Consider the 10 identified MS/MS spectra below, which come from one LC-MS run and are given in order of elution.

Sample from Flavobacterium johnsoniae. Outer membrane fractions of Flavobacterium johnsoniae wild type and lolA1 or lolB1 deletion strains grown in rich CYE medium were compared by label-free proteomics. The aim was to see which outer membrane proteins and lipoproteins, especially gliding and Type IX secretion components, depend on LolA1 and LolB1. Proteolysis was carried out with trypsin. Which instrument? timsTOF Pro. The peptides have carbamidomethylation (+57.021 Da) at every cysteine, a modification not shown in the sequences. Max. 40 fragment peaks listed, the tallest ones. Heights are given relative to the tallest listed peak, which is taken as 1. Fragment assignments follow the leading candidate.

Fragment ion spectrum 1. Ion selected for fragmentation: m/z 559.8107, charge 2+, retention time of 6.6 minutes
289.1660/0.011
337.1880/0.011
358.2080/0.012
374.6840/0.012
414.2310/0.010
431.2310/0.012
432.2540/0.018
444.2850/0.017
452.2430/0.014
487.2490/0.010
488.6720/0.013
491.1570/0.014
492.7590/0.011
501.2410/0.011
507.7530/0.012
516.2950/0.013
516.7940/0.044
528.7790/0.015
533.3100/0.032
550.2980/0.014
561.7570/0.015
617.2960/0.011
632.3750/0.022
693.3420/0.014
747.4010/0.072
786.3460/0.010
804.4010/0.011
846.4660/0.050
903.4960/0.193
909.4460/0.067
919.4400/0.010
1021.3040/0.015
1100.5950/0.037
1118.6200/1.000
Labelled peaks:
| m/z | ion |
|---|---|
| 432.2540 | y3 |
| 533.3100 | y4 |
| 632.3750 | y5 |
| 747.4010 | y6 |
| 846.4660 | y7 |
| 903.4960 | y8 |
| 452.2430 | y8^2+ |
| 516.2950 | y9^2+ |
| 487.2490 | b5 |
| 1118.6200 | parent |
Potential peptides:
1) SKGVDVTEKR - near certain
Modifications: none
Protein: Phospholipid/glycerol acyltransferase domain-containing protein (SAMN05444388_105142, A0A1M5NVM8)

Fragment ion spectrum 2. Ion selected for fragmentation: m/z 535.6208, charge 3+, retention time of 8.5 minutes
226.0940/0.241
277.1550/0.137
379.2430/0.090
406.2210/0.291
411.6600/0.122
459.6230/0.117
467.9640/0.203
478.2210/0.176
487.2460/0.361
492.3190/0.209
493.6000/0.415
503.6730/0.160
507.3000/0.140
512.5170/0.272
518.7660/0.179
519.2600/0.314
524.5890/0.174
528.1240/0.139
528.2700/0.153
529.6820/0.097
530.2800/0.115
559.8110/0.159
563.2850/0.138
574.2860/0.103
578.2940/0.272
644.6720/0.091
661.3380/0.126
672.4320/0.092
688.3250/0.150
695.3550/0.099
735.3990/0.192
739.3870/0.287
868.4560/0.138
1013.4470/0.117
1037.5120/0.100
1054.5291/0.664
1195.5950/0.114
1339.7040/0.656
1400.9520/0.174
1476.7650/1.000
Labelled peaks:
| m/z | ion |
|---|---|
| 487.2460 | y4 |
| 1054.5291 | y9 |
| 578.2940 | y10^2+ |
| 1339.7040 | y12 |
| 1476.7650 | y13 |
| 379.2430 | b3 |
| 559.8110 | b10^2+ |
| 739.3870 | y6-18 |
| 1037.5120 | y9-17 |
| 518.7660 | y9-18^2+ |
| 519.2600 | y9-17^2+ |
Potential peptides:
1) KHLATPAERNPNEK - very likely
Modifications: none
Protein: NusB antitermination factor (SAMN05444388_10659, A0A1M5PV24)

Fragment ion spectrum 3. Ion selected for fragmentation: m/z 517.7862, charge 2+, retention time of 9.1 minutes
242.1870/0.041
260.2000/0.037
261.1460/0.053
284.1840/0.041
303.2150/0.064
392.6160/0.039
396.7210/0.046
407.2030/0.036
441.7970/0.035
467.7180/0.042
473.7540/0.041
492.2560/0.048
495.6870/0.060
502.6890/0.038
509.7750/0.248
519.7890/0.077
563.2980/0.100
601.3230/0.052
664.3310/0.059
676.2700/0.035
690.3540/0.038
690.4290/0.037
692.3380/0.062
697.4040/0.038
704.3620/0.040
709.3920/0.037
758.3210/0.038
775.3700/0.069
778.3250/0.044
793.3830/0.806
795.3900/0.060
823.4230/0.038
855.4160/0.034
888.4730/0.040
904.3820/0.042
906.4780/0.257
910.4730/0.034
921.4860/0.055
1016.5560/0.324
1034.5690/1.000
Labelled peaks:
| m/z | ion |
|---|---|
| 303.2150 | y2 |
| 563.2980 | y4 |
| 692.3380 | y5 |
| 793.3830 | y6 |
| 906.4780 | y7 |
| 242.1870 | b2 |
| 601.3230 | b5 |
| 775.3700 | y6-18 |
| 888.4730 | y7-18 |
| 1034.5690 | parent |
Potential peptides:
1) KLTEEMKR - near certain
Modifications: none
Protein: Caldesmon (SAMN05444388_102150, A0A1M5IMA4)

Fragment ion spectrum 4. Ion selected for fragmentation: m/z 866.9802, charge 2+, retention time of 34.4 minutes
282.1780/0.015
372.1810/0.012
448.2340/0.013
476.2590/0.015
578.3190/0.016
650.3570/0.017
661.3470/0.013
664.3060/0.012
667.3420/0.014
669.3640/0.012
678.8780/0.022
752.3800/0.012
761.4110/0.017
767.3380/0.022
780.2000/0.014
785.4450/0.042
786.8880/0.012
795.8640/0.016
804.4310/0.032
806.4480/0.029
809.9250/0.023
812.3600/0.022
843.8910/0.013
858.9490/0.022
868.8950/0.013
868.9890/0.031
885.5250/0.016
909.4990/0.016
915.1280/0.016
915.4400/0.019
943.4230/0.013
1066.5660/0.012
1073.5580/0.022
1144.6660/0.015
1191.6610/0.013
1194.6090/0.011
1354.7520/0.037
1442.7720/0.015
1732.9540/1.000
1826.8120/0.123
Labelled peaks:
| m/z | ion |
|---|---|
| 448.2340 | y4 |
| 1354.7520 | y13 |
| 785.4450 | y15^2+ |
| 476.2590 | b4 |
| 804.4310 | b7 |
| 669.3640 | y13-17^2+ |
| 1732.9540 | parent |
Potential peptides:
1) YSKPNTIPAISIDSVK - very likely
Modifications: none
Protein: histidine kinase (SAMN05444388_10556, A0A1M5NLP8)

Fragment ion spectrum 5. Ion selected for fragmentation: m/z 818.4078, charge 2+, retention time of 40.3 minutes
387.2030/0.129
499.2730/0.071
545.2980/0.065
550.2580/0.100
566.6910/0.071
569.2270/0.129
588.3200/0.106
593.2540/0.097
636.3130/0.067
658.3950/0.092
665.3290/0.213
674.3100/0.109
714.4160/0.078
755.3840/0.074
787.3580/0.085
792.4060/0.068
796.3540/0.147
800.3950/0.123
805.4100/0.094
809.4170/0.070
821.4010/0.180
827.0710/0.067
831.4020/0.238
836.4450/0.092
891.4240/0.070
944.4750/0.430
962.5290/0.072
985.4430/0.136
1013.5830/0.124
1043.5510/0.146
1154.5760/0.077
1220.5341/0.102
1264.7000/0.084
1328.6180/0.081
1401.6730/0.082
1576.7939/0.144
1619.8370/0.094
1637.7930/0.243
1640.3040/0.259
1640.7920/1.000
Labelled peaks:
| m/z | ion |
|---|---|
| 588.3200 | y5 |
| 831.4020 | y7 |
| 944.4750 | y8 |
| 1043.5510 | y9 |
| 593.2540 | b5 |
| 805.4100 | b7 |
| 674.3100 | b6-18 |
Potential peptides:
1) TDQFTVLNEAINDR - very likely
Modifications: none
Protein: histidine kinase (Fjoh_2019, A5FIC2)

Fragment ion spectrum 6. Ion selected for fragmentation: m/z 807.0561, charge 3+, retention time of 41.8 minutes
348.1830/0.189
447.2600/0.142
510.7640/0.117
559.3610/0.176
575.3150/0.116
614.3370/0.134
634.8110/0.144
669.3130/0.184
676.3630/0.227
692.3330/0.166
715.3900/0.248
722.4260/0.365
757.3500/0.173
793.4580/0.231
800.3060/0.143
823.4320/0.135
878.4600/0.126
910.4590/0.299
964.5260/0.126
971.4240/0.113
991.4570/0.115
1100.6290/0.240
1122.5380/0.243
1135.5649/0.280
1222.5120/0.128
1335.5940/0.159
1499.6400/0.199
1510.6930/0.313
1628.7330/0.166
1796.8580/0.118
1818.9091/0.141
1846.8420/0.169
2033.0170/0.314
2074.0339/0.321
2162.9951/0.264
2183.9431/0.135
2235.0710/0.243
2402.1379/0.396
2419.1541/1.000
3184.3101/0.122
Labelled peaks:
| m/z | ion |
|---|---|
| 559.3610 | y5 |
| 722.4260 | y6 |
| 793.4580 | y7 |
| 2033.0170 | y17 |
| 1222.5120 | b10 |
| 1335.5940 | b11 |
Potential peptides:
1) WAEADDEKYNIYQAYIITGR - very likely
Modifications: none
Protein: DUF6985 domain-containing protein (Fjoh_4150, A5FCA2)

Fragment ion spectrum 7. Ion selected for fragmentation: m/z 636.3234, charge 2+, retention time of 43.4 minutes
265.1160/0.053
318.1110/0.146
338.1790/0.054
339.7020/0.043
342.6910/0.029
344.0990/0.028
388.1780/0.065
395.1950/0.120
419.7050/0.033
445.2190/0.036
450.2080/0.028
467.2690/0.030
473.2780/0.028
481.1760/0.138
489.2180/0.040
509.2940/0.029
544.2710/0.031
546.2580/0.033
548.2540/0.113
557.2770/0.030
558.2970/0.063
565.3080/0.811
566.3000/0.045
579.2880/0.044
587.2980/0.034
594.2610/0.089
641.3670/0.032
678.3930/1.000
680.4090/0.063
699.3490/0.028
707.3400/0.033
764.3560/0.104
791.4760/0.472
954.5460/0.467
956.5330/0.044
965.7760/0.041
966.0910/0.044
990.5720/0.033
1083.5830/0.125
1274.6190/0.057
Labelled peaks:
| m/z | ion |
|---|---|
| 338.1790 | y2 |
| 565.3080 | y5 |
| 678.3930 | y6 |
| 339.7020 | y6^2+ |
| 791.4760 | y7 |
| 954.5460 | y8 |
| 1083.5830 | y9 |
| 318.1110 | b3 |
| 481.1760 | b4 |
| 594.2610 | b5 |
| 707.3400 | b6 |
| 764.3560 | b7 |
Potential peptides:
1) GMEYIIGLGYR - near certain
Modifications: none
Protein: Protein involved in gliding motility SprA (SAMN05444388_101261, A0A1M5G5I4)

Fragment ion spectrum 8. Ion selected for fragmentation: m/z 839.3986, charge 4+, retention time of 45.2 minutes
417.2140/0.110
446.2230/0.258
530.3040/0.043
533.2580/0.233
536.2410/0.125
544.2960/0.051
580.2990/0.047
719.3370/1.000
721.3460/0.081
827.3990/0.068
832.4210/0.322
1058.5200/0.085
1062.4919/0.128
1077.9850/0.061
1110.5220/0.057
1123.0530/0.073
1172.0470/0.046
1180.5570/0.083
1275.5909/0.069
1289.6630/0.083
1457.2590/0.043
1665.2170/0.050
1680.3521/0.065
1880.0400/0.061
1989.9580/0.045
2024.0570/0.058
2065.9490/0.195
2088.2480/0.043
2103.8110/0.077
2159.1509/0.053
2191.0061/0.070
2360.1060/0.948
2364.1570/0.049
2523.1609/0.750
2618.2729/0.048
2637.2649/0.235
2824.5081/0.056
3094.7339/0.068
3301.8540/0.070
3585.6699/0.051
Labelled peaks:
| m/z | ion |
|---|---|
| 446.2230 | y4 |
| 533.2580 | y5 |
| 719.3370 | y6 |
| 832.4210 | y7 |
| 1110.5220 | y9 |
| 2065.9490 | y18 |
| 544.2960 | b10^2+ |
| 1058.5200 | b20^2+ |
| 1123.0530 | b21^2+ |
| 2360.1060 | b22 |
| 1180.5570 | b22^2+ |
| 2523.1609 | b23 |
| 1172.0470 | b22-17^2+ |
| 2618.2729 | b24-18 |
Potential peptides:
1) GIDILKGENFDSPQKPFGGDEDYIWSPDSK - very likely
Modifications: none

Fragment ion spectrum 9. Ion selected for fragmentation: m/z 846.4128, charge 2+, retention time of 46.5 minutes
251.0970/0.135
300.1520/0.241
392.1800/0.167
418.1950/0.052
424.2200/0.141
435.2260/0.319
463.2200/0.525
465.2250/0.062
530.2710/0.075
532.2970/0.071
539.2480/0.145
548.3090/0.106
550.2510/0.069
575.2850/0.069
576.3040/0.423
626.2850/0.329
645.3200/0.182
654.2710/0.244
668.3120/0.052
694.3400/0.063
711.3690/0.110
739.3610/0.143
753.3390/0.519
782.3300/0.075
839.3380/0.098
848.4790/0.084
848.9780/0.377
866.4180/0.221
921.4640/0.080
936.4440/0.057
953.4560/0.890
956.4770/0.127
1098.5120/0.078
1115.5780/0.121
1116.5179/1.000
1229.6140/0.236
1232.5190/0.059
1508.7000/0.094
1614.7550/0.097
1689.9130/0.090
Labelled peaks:
| m/z | ion |
|---|---|
| 424.2200 | y3 |
| 539.2480 | y4 |
| 654.2710 | y5 |
| 753.3390 | y6 |
| 866.4180 | y7 |
| 953.4560 | y8 |
| 1116.5179 | y9 |
| 1229.6140 | y10 |
| 300.1520 | b3 |
| 463.2200 | b4 |
| 576.3040 | b5 |
| 739.3610 | b6 |
| 936.4440 | y8-17 |
| 1098.5120 | y9-18 |
| 550.2510 | y9-17^2+ |
| 921.4640 | b8-18 |
| 435.2260 | a4 |
| 548.3090 | a5 |
| 711.3690 | a6 |
| 392.1800 | internal IDY |
Potential peptides:
1) AIDYLYSIVDDNYK - near certain
Modifications: none
Protein: Filamentation induced by cAMP protein Fic (Fjoh_4508, A5FBB3)

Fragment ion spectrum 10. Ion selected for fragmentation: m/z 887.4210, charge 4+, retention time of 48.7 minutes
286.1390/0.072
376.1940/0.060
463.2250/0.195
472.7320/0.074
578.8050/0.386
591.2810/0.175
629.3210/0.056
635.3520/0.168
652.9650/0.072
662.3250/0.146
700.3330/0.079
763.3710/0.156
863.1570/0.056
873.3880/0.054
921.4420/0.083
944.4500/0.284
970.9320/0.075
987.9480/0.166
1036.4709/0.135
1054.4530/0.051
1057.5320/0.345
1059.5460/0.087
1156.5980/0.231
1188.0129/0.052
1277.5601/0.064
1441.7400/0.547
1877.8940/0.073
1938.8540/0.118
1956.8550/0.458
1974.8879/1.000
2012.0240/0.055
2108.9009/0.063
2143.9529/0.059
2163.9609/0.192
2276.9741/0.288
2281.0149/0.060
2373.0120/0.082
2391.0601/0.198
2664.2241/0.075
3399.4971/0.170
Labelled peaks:
| m/z | ion |
|---|---|
| 376.1940 | y4 |
| 463.2250 | y5 |
| 591.2810 | y6 |
| 662.3250 | y7 |
| 763.3710 | y8 |
| 921.4420 | y10 |
| 1036.4709 | y11 |
| 1974.8879 | y20 |
| 987.9480 | y20^2+ |
| 2391.0601 | y24 |
| 700.3330 | b7 |
| 944.4500 | b9 |
| 1057.5320 | b10 |
| 1156.5980 | b11 |
| 1441.7400 | b14 |
| 1956.8550 | y20-18 |
| 2373.0120 | y24-18 |
| 286.1390 | internal IDG |
Potential peptides:
1) AIGQSNEMLIVIDGMPINNGNNTNDGTTAQSSGGR - very likely
Modifications: none
Protein: SusC-like TonB-dependent receptor (Fjoh_0403, A5FMY7)